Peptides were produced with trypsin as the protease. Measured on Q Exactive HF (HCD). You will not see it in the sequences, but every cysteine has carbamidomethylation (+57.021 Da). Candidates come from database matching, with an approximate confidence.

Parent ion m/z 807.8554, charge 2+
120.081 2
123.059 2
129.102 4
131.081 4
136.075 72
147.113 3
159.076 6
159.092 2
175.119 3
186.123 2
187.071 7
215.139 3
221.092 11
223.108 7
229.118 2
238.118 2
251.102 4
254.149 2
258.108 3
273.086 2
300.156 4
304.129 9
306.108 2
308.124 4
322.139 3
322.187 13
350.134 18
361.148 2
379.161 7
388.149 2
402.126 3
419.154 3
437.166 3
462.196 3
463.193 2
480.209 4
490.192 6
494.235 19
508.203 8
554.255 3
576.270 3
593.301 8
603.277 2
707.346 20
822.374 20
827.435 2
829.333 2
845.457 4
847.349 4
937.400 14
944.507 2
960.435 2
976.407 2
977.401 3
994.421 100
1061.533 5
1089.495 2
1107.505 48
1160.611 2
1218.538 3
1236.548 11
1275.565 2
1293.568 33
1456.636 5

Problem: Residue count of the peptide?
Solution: 15 residues.

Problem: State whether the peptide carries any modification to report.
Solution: Nope.

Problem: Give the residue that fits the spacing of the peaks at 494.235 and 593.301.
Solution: Gap: 99.066 | Match: valine (V) | Residue mass: 99.068

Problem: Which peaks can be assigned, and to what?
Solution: imm(F) at 120.08, a2 at 131.08, imm(Y) at 136.08, b2 at 159.08, int. GE at 187.07, int. YG at 221.09, int. SY-CO at 223.11, int. SY at 251.10, int. GEI at 300.16, b3-H2O at 304.13, int. SYG at 308.12, b3 at 322.14, y2 at 322.19, int. YGE at 350.13, b4-H2O at 361.15, b4 at 379.16, int. GDDN at 402.13, int. SYGE at 437.17, a5 at 480.21, b5-H2O at 490.19, y4 at 494.24, b5 at 508.20, y10(2+) at 554.26, y5 at 593.30, b6-H2O at 603.28, y6 at 707.35, y7 at 822.37, y8 at 937.40, y9-H2O at 976.41, y9-NH3 at 977.40, y9 at 994.42, y10-H2O at 1089.50, y10 at 1107.51, y11-H2O at 1218.54, y11 at 1236.55, y12-H2O at 1275.57, y12 at 1293.57, y13 at 1456.64

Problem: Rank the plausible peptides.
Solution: ASYGEIGDDNVGDRF - almost certain, 99%

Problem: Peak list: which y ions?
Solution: y2, y4, y5, y6, y7, y8, y9, y10, y11, y12 and y13.

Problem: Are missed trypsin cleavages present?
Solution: 1, C-terminal to R14.

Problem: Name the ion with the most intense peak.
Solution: You are looking at y9 at m/z 994.421, which corresponds to the last 9 residues (GDDNVGDRF), charge 1+.